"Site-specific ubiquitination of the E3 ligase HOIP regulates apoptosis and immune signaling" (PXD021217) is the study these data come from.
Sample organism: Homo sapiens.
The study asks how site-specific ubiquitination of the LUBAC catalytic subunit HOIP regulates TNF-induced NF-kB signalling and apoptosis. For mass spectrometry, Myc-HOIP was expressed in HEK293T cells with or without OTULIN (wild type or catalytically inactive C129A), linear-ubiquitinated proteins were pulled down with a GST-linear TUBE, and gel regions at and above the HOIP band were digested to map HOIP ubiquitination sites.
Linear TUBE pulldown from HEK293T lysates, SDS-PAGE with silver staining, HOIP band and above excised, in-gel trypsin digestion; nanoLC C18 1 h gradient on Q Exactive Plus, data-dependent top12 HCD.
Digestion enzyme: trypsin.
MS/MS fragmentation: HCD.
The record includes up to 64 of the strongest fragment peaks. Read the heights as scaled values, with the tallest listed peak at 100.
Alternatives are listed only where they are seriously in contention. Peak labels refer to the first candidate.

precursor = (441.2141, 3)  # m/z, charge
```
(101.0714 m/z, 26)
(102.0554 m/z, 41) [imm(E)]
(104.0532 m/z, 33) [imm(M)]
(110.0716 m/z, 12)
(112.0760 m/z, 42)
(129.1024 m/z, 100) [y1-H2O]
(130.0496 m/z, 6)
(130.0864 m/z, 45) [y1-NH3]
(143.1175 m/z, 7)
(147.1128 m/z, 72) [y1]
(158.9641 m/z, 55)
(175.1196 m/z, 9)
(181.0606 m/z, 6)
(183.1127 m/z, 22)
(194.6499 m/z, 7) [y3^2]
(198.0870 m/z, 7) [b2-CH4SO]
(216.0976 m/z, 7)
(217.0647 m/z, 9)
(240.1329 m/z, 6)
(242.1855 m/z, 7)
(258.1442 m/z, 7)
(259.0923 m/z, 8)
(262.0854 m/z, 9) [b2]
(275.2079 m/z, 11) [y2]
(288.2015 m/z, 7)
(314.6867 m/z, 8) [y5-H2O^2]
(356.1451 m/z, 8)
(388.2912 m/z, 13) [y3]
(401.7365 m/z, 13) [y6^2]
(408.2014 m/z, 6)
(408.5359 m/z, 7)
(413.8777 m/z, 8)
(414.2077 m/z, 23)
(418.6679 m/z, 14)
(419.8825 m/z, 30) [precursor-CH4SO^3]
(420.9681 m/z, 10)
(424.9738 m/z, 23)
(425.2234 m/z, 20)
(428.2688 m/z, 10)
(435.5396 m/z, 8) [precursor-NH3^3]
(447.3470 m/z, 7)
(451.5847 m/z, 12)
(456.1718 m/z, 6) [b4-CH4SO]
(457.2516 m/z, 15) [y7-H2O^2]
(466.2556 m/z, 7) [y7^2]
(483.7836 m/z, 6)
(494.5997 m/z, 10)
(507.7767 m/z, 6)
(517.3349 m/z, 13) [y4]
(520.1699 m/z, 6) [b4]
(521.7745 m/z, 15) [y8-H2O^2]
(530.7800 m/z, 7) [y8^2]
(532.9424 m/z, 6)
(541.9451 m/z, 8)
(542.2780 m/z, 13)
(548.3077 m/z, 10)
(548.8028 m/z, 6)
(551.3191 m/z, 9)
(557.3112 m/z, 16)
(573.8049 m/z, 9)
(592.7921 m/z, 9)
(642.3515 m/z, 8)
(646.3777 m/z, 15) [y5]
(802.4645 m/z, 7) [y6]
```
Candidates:
  M[Oxidation]NEEK[Formyl]EELKK	strong, 90%
Formula: C54H92N14O22S | Calculated monoisotopic mass: 1320.6231 Da | Matched intensity: 50% | Bond coverage: 8 of 9 | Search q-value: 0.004 | Taxon: Homo sapiens | Stretches of unproven order: M1-N2